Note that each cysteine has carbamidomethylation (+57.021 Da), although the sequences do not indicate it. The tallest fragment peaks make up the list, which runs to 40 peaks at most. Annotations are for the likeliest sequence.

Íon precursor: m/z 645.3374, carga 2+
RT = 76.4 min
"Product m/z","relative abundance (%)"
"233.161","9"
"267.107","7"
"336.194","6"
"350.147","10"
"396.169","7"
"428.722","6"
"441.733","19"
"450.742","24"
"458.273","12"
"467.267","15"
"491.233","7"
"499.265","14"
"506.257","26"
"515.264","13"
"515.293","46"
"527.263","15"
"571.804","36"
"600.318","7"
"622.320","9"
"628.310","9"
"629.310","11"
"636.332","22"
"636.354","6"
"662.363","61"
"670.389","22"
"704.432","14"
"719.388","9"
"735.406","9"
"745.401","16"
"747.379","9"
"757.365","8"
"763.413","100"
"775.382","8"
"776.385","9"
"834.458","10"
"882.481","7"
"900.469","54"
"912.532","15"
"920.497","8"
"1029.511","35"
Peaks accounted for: {"y4": 458.273, "y5 +G": 515.293, "y6 +F": 662.363, "y7 +T": 763.413, "y8 +H": 900.469, "y8 2+": 450.742, "y9 +E": 1029.511, "y9 2+": 515.264, "y10 2+ +L": 571.804, "b4": 527.263, "b5 +T": 628.310, "b6 +F": 775.382, "y7-H2O": 745.401, "y8-H2O 2+": 441.733, "y9-H2O 2+": 506.257, "b6-H2O": 757.365, "a2": 233.161, "a4": 499.265, "a5": 600.318, "p-H2O 2+": 636.332, "int. EH": 267.107}
Peptide matches:
  FLEHTFGPSVR (0.99)
Calculated mass: 1288.6564 Da; Intensity explained: 74%; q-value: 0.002; Peptide ends: one end was not made by the enzyme

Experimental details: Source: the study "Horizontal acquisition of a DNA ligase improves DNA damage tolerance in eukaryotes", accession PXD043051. The biological material was derived from Adineta vaga. Experimental condition: material: whole animal soluble protein extract. Proteolysis: trypsin. The mass spectrometer was timsTOF Pro.